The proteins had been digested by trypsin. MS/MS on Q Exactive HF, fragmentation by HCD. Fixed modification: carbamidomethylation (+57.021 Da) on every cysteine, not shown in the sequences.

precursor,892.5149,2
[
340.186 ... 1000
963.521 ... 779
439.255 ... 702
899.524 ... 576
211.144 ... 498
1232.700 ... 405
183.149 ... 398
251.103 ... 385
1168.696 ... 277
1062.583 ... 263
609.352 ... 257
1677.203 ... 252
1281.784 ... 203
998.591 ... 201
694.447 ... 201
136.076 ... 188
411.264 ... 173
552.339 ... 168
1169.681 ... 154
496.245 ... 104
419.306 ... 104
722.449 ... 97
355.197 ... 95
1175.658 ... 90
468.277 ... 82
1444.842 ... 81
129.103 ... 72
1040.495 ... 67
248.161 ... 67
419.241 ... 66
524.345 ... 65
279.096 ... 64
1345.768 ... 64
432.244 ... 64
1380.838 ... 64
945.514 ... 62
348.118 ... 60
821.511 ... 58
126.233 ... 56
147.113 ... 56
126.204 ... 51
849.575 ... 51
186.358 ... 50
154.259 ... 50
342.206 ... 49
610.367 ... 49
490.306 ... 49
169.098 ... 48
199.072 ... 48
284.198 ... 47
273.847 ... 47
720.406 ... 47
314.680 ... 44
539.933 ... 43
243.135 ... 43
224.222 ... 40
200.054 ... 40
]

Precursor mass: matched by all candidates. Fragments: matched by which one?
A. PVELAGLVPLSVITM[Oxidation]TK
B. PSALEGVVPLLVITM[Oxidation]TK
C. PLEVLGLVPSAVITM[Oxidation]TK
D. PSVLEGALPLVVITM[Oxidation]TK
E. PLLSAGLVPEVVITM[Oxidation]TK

C, sequence PLEVLGLVPSAVITM[Oxidation]TK. Series b and y, matched ions: 6 for A, 3 for B, 16 for C, 3 for D and 5 for E.

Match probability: 0.99
Fragment matches: y1-H2O 129.103; y1 147.113; a2 183.149; b2 211.144; internal LE 243.135; y2 248.161; internal LGL 284.198; b3 340.186; internal VPSA 355.197; y4-CH4SO 432.244; b4 439.255; internal PSAVI 468.277; y4 496.245; a5 524.345; b5 552.339; b6 609.352; a7 694.447; b7 722.449; b8 821.511; y9-CH4SO 899.524; y9-H2O 945.514; y9 963.521; y10-CH4SO 998.591; y10 1062.583; y12-CH4SO 1168.696; y11 1175.658; y12 1232.700; y13-CH4SO 1281.784; y13 1345.768; y14-CH4SO 1380.838; y14 1444.842